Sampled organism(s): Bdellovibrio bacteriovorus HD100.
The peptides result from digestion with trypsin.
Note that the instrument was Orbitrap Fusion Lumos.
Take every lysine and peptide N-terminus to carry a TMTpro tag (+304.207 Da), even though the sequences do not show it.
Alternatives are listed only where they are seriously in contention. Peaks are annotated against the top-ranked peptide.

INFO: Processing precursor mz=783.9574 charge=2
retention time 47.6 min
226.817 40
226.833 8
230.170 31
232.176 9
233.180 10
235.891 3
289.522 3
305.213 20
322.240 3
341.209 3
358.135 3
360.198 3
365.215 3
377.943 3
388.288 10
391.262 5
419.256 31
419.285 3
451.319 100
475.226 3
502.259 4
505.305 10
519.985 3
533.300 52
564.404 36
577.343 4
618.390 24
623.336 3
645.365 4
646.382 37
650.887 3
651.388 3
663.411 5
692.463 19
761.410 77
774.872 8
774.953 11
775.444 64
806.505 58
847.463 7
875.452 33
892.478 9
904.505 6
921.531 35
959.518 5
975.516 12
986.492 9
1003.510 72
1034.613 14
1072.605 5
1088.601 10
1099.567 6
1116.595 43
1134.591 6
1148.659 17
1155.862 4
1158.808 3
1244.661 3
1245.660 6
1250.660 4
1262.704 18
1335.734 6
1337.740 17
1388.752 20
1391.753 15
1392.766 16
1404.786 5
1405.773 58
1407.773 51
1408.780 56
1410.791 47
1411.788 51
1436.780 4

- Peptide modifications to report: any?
  Negative.

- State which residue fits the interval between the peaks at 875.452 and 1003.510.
  Gap: 128.058 | Match: glutamine (Q) | Residue mass: 128.059

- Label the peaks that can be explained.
  451.319	y1
564.404	y2
692.463	y3
806.505	y4
921.531	y5
1034.613	y6
1148.659	y7
419.256	b1
533.300	b2
646.382	b3
761.410	b4
875.452	b5
1003.510	b6
1116.595	b7
904.505	y5-NH3
986.492	b6-NH3
1099.567	b7-NH3
391.262	a1
505.305	a2
618.390	a3
847.463	a5
975.516	a6
1088.601	a7
774.953	p-H2O 2+
775.444	p-NH3 2+
358.135	int. DNQ
305.213	whole tag

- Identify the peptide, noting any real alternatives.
  NNIDNQIK (prob. 99%)

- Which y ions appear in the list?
  y1, y2, y3, y4, y5, y6 and y7.

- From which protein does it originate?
  Uncharacterized protein (Bd1584, Q6MMP2), residues 110 to 117.

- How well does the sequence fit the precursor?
  Theoretical m/z 783.9584; mass error -1.3 ppm.

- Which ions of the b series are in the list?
  b1, b2, b3, b4, b5, b6 and b7.